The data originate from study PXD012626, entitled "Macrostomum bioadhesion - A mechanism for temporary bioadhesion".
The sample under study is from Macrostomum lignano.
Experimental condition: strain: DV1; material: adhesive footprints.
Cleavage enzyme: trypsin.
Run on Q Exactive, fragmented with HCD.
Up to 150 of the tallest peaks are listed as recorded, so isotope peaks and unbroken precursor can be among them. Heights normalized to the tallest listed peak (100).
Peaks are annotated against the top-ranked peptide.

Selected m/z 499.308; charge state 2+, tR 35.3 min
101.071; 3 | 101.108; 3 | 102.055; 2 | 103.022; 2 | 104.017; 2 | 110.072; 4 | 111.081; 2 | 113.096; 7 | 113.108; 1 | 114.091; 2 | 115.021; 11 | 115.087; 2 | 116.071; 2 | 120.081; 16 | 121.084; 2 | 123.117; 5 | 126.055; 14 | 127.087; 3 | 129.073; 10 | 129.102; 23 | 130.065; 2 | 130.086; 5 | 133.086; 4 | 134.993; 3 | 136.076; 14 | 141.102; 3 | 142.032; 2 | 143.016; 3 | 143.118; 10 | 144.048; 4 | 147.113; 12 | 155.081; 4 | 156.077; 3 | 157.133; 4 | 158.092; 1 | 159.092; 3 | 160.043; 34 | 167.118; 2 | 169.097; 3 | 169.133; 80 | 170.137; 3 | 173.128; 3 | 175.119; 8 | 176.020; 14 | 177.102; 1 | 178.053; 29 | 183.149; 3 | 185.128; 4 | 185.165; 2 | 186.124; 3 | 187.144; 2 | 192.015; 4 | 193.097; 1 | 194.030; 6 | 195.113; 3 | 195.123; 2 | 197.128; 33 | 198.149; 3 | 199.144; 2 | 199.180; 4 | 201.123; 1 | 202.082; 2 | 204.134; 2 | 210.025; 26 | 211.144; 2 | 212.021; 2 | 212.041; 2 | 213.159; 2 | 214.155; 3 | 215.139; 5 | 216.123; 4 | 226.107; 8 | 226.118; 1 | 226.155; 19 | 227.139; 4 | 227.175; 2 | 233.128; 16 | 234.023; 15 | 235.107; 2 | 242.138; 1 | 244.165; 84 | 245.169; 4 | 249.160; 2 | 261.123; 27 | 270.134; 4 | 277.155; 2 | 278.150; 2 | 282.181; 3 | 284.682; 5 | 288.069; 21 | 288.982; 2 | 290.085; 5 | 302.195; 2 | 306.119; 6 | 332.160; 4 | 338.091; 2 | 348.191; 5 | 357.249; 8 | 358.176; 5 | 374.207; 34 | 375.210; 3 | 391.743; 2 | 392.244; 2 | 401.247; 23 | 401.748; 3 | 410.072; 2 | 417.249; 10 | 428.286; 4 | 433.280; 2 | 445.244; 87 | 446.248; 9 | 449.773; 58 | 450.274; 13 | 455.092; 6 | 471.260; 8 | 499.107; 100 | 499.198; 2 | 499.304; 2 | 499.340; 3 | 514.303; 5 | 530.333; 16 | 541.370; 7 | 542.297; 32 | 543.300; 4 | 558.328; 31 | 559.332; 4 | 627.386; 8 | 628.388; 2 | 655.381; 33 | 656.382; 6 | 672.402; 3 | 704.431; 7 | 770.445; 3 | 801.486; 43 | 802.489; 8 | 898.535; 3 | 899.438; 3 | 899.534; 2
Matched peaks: immonium K at 101.108, y1-H2O at 129.102, y1-NH3 at 130.086, immonium Y at 136.076, y1 at 147.113, a2 at 169.133, a2+i at 170.137, b2 at 197.128, y2-H2O at 226.155, y2-NH3 at 227.139, y2 at 244.165, y2+i at 245.169, int. AIP at 282.181, int. YLA at 348.191, y3 at 357.249, int. PPY at 358.176, int. PYL at 374.207, int. PYL+i at 375.210, y7^2 at 401.247, y7^2+i at 401.748, y4 at 428.286, int. PYLA at 445.244, int. PYLA+i at 446.248, y8^2 at 449.773, y8^2+i at 450.274, int. PPYL at 471.260, prec^2 at 499.304, y5 at 541.370, int. PPYLA at 542.297, int. PPYLA+i at 543.300, int. PYLAI at 558.328, int. PYLAI+i at 559.332, int. PPYLAI at 655.381, int. PPYLAI+i at 656.382, y6 at 704.431, y7 at 801.486, y7+i at 802.489, y8 at 898.535, y8+i at 899.534
Proposed sequence: VPPYLAIPK
Reliability: 0.99
PTMs: none
Molecular formula: C50H80N10O11
Calculated monoisotopic mass: 996.6008 Da
Intensity explained: 54%
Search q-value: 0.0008
Residues the ladder does not order: none